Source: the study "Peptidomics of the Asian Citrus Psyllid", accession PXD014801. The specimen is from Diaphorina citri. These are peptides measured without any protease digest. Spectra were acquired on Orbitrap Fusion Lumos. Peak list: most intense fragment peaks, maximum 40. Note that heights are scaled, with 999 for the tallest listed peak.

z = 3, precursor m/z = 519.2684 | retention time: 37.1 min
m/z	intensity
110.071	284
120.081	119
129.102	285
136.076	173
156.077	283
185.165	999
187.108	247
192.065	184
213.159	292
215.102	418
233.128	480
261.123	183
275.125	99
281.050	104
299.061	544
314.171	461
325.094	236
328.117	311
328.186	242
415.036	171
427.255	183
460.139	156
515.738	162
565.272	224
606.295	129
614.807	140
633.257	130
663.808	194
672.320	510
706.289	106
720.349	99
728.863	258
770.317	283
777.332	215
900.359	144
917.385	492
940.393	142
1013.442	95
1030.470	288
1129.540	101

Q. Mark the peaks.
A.
y5 633.257
y6 +H 770.317
y7 +F 917.385
y8 +I 1030.470
y8^2+ 515.738
y9 +V 1129.540
y9^2+ 565.272
y10^2+ +V 614.807
y11^2+ +D 672.320
y12^2+ +L 728.863
b2 +VL 213.159
b3 +D 328.186
b4 +V 427.255
y7-17 900.359
y8-17 1013.442
y10-17^2+ 606.295
y11-17^2+ 663.808
y12-17^2+ 720.349
a2 185.165
internal DV-28 187.108
internal DV 215.102
internal DVV 314.171
H immonium 110.071
F immonium 120.081

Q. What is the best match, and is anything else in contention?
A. VLDVVIFHRDDNN
Probability: 99%

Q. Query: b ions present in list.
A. b2, b3 and b4.

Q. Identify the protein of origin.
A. Allergen Cr-PI (LOC103514781, A0A1S4EI64), residues 1002 to 1014.